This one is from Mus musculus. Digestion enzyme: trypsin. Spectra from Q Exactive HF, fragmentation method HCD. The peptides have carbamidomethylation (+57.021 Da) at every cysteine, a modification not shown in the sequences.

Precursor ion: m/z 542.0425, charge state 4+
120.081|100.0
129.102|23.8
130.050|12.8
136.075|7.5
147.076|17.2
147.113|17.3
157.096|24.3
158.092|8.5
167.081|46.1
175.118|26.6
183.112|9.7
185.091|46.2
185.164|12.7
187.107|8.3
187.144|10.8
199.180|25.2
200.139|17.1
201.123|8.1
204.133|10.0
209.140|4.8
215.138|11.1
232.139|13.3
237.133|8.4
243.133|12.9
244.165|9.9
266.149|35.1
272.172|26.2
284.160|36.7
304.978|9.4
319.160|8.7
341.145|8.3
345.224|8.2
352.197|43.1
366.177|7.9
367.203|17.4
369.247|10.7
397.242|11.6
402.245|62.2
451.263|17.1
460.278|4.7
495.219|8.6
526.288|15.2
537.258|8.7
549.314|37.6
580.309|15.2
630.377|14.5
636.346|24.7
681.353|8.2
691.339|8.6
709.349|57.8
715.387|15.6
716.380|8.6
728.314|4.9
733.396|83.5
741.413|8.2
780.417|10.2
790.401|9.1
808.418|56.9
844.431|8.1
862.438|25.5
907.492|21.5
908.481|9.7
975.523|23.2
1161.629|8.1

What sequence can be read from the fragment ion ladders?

The uncharged mass of the precursor at m/z 542.0425 (4+) is 2164.141 Da.

Reading from the C-terminal end, the y series starts at water plus a proton (19.018):
y1 175.118: +156.100 = R
y2 232.139: +57.021 = G
y3 345.224: +113.085 = L/I
y4 402.245: +57.021 = G
y5 549.314: +147.069 = F
y6 636.346: +87.032 = S
y7 733.396: +97.050 = P
y8 862.438: +129.042 = E
y9 975.523: +113.085 = L/I
y11 1161.629: +186.106 = a gap (could be S + V, in either order)
From the final y ion to the whole peptide (MH+): 1003.52 = a gap, left open

b ladder from the N-terminus, baseline proton = 1.007:
b2 215.138: +214.131 = a gap (could be L/I + T, in either order)
b3 352.197: +137.059 = H
b4 451.263: +99.066 = V
b5 580.309: +129.046 = E
b6 709.349: +129.040 = E
b7 808.418: +99.069 = V
b8 907.492: +99.074 = V

Given the precursor mass, the b ion at 907.492 and the y ion at 1161.629 break bonds that are 97.03 apart: P

So far the sequence reads (214.131 Da)HVEEVVP(186.106 Da)LEPSFGLGR, with masses in place of the unread parts. I and L are not distinguished.

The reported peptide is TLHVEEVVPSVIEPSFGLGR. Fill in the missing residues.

TL accounts for the 214.131 gap (calc. 214.132).
SV accounts for the 186.106 gap (calc. 186.100).
Calculated mass 2164.153 Da; observed 2164.141 Da.

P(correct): 99%
Annotation:
imm(F) 120.081
int PS-CO 157.096
y(1)-NH3 158.092
int PS-H2O 167.081
y(1) 175.118
int PS 185.091
int SV 187.107
a(2) 187.144
int HV-CO 209.140
b(2) 215.138
y(2) 232.139
int HV 237.133
int IE 243.133
int VPS-H2O 266.149
int VPS 284.160
y(3) 345.224
b(3) 352.197
int HVE 366.177
y(7)++ 367.203
int PSVI 397.242
y(4) 402.245
b(4) 451.263
int HVEE 495.219
int PSVIE 526.288
y(5) 549.314
b(5) 580.309
y(6) 636.346
a(6) 681.353
b(6)-H2O 691.339
b(6) 709.349
y(7)-H2O 715.387
y(7) 733.396
b(7)-H2O 790.401
b(7) 808.418
y(8)-H2O 844.431
y(8) 862.438
b(8) 907.492
y(9) 975.523
y(11) 1161.629